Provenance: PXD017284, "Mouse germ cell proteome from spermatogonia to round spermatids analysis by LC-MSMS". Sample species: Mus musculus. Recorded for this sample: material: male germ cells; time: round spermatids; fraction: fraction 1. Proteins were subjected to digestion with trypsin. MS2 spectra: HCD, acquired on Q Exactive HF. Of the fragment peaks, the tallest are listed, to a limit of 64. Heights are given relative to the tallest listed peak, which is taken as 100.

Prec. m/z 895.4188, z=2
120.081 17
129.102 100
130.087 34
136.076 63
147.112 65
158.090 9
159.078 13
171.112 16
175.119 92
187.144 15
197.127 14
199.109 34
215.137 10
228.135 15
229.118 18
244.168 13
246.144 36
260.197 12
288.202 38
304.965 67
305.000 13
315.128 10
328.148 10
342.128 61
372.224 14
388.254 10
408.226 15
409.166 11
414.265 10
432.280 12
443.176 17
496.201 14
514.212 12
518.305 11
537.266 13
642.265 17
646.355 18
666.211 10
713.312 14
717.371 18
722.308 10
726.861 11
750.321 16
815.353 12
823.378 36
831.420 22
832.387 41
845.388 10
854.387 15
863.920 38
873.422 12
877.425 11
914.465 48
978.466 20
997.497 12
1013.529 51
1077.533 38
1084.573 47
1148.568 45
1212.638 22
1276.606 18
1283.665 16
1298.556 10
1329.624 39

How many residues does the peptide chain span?
Peptide length = 16 residues.

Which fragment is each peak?
175.12 (y1 +R), 288.20 (y2 +I), 646.36 (y5 +QTE), 831.42 (y7 +NA), 978.47 (y8 +M[Oxidation]), 1077.53 (y9 +V), 1148.57 (y10 +A), 1276.61 (y11 +Q), 199.11 (b2 +TP), 328.15 (b3 +E), 443.18 (b4 +D), 514.21 (b5 +A), 642.27 (b6 +Q), 713.31 (b7 +A), 158.09 (y1-NH3), 914.47 (y8-CH4SO), 1013.53 (y9-CH4SO), 1084.57 (y10-CH4SO), 1212.64 (y11-CH4SO), 1283.67 (y12-CH4SO), 496.20 (b5-H2O), 171.11 (a2), 315.13 (internal DAQ), 342.13 (internal PED)

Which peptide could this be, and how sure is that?
TPEDAQAVM[Oxidation]NAQTEIR
ID confidence: high, 99%

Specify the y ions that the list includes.
y1, y2, y5, y7, y8, y9, y10 and y11.

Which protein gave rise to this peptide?
La-related protein 7 (Larp7, Q05CL8), residues 487 to 502.

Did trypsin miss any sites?
None were missed.

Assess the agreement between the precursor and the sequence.
The m/z calculates to 895.4229, so the error is -4.6 ppm.